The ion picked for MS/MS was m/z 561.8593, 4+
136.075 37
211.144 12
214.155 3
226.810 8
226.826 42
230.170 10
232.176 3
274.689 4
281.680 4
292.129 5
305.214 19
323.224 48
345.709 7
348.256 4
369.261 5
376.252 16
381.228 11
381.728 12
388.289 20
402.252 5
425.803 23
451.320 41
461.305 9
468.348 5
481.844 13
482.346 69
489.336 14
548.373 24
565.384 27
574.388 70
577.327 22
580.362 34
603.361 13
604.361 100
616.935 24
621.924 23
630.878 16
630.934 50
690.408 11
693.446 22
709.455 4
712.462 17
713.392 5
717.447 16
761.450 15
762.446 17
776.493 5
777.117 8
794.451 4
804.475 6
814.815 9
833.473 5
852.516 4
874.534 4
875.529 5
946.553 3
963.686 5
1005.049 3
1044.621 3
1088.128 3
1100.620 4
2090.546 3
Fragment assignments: 574.388 b5++; 482.346 b3++; 630.934 b6++; 451.320 y1; 136.075 imm(Y); 580.362 y2; 565.384 b5-H2O++; 425.803 b2++; 621.924 b6-H2O++; 693.446 y3; 305.214 tag ion; 712.462 b7++; 211.144 int LP; 804.475 y4-NH3; 292.129 int YQ; 369.261 b1++; 402.252 y4-H2O++; 963.686 b3; 776.493 b8++; 281.680 y2-H2O++
Best candidate: [TMTpro]-K[TMTpro]LLPSLYQLEK[TMTpro]
ID confidence: 99%
Not ruled out: n/a
PTMs: a TMTpro tag on the N-terminus, a TMTpro tag on K1 and a TMTpro tag on K11
Chemical formula: C87[13C]21H181N17[15N]6O26
Error: +0.3 ppm
Explained intensity: 46%
Bonds covered: 9 of 10
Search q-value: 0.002
Observed mass: 2243.408 Da

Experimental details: The sample was digested using trypsin. Acquisition instrument: Orbitrap Fusion Lumos.